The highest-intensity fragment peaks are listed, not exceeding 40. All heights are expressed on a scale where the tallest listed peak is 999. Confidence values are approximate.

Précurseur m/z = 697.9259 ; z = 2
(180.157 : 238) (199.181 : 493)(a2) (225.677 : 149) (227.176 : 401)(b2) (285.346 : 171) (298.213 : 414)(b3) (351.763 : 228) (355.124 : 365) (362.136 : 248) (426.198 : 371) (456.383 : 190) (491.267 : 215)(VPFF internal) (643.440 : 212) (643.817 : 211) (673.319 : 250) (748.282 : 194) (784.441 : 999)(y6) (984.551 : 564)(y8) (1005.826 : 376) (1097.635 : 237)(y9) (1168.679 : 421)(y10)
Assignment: LLALTVPFFVFK (very likely, 90%)
Mods: none | Theoretical neutral mass: 1393.8373 Da | Matched intensity: 54% | Backbone bonds with an ion: 4 of 11 | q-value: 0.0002 | Protein's organism: Saccharomyces cerevisiae | Neutral mass: 1393.837 Da | Stretches of unproven order: T5-V6, P7-K12

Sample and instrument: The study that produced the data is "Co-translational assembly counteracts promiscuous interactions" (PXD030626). Material from Saccharomyces cerevisiae was analysed. Sample details: material: affinity pull-down eluate. Proteins were proteolysed with trypsin. Instrument for these spectra: Orbitrap Fusion Lumos. The peak lists were processed by MaxQuant, which moves fragments of known charge to their 1+ m/z.